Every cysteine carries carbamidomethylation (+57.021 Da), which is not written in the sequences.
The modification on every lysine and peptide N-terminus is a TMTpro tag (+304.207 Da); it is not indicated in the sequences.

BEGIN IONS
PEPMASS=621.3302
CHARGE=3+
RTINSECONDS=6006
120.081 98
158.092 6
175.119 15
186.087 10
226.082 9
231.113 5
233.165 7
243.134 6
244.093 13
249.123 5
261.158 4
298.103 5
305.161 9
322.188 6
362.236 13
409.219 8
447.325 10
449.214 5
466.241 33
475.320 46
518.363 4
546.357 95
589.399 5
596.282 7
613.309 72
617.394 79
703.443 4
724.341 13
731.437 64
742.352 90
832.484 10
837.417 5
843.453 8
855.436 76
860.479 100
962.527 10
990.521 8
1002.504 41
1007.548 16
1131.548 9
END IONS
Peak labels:
175.119 → y1 +R
322.188 → y2 +F
409.219 → y3 +S
466.241 → y4 +G
613.309 → y5 +F
742.352 → y6 +E
855.436 → y7 +L
1002.504 → y8 +F
1131.548 → y9 +E
362.236 → b1 +G
475.320 → b2 +I
546.357 → b3 +A
617.394 → b4 +A
731.437 → b5 +N
860.479 → b6 +E
1007.548 → b7 +F
158.092 → y1-NH3
305.161 → y2-NH3
449.214 → y4-NH3
596.282 → y5-NH3
724.341 → y6-H2O
843.453 → b6-NH3
990.521 → b7-NH3
447.325 → a2
518.363 → a3
589.399 → a4
703.443 → a5
832.484 → a6
186.087 → internal AN
226.082 → internal NE-H2O
233.165 → internal FL-CO
243.134 → internal LE
244.093 → internal NE
261.158 → internal FL
120.081 → imm(F)
Assignment: GIAANEFLEFGSFR
Probability correct: 99%
PTMs: only the fixed ones; Elemental formula: C80[13C]7H129N19[15N]2O24; Calculated monoisotopic mass: 1860.9695 Da; Precursor mass error: -0.4 ppm; Cleavages seen: 13 of 13; Measured neutral mass: 1860.969 Da; Order not shown by the fragments: none

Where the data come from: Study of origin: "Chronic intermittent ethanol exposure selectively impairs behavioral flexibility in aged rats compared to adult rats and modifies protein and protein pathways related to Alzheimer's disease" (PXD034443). Material from Rattus norvegicus was analysed. Recorded for this sample: material: hippocampus; time: young adult (8 weeks old at start); tmt mix: ethanol gavage and water gavage rats; fraction: 5. The protease used was trypsin. The instrument used was Q Exactive HF.